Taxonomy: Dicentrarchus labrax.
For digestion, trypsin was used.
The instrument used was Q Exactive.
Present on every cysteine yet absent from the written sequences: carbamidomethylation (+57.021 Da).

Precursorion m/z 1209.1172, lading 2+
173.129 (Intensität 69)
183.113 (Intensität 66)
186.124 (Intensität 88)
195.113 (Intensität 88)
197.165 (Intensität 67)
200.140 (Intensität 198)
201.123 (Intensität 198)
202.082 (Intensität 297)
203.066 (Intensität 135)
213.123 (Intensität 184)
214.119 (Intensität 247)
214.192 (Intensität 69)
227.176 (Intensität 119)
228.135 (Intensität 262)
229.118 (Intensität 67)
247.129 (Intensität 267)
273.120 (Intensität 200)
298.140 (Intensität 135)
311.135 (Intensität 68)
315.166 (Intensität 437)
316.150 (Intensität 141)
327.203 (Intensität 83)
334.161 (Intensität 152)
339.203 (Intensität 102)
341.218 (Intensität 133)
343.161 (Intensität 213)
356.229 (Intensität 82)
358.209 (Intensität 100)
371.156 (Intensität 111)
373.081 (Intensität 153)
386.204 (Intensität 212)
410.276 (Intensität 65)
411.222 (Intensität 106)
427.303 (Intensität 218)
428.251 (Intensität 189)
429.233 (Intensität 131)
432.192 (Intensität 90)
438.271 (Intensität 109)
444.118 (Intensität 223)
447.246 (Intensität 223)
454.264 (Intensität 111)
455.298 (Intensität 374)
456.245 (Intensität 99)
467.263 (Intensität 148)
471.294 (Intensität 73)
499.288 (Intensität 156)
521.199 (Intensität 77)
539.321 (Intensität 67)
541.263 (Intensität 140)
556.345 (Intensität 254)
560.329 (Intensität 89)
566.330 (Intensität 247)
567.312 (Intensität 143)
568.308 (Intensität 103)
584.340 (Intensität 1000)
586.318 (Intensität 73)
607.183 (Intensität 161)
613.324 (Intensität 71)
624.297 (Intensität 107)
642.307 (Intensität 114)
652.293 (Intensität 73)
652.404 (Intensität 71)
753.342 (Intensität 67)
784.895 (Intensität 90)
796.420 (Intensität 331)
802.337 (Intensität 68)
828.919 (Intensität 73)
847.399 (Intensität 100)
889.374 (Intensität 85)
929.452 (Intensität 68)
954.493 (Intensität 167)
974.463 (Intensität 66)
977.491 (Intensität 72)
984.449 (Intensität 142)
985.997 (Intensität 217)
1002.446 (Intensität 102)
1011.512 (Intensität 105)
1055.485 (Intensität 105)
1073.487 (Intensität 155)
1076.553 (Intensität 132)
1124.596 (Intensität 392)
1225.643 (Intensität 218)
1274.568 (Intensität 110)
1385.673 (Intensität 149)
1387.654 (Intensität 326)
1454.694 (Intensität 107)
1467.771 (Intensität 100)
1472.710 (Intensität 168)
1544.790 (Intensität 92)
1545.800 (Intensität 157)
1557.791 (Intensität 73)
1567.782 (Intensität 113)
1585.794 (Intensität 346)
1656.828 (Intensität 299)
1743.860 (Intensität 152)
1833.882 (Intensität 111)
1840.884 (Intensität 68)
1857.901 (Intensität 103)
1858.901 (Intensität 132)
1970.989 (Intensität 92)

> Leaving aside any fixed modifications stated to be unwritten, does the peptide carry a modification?
No, none.

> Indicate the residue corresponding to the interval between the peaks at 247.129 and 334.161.
Difference 87.032, in line with serine (S) (residue mass 87.032).

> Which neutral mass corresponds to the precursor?
2416.220 Da, i.e. (m/z − 1.00728) × 2.

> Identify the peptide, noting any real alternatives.
KINVEPDGTGLTCSLASNILSDL
Confidence: almost certain

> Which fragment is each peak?
internal SL-CO 173.129 | internal SL-H2O 183.113 | internal NV-CO 186.124 | internal IN-CO 200.140 | internal SL 201.123 | internal SN 202.082 | internal SD 203.066 | internal NV 214.119 | a(2) 214.192 | internal IL 227.176 | internal IN 228.135 | y(2)-H2O 229.118 | y(2) 247.129 | internal ASN 273.120 | internal SNI 315.166 | y(3)-H2O 316.150 | internal INV 327.203 | y(3) 334.161 | b(3)-NH3 339.203 | internal NIL 341.218 | internal NVE 343.161 | b(3) 356.229 | internal PDGT 371.156 | internal LASN 386.204 | a(4) 427.303 | internal SNIL 428.251 | y(4)-H2O 429.233 | internal GLTC 432.192 | b(4)-NH3 438.271 | y(4) 447.246 | b(4) 455.298 | internal INVE 456.245 | internal PDGTGL 541.263 | a(5) 556.345 | y(5) 560.329 | b(5)-H2O 566.330 | b(5)-NH3 567.312 | b(5) 584.340 | b(12)^2 613.324 | b(7) 796.420 | b(16)^2 828.919 | b(18)^2 929.452 | b(9) 954.493 | b(19)-NH3^2 977.491 | b(19)^2 985.997 | b(10) 1011.512 | b(11) 1124.596 | b(12) 1225.643 | b(13) 1385.673 | b(14)-H2O 1454.694 | b(14) 1472.710 | a(15) 1557.791 | b(15)-H2O 1567.782 | b(15) 1585.794 | b(16) 1656.828 | b(17) 1743.860 | y(18) 1833.882 | b(18)-NH3 1840.884 | b(18) 1857.901 | b(18) isotope 1858.901 | b(19) 1970.989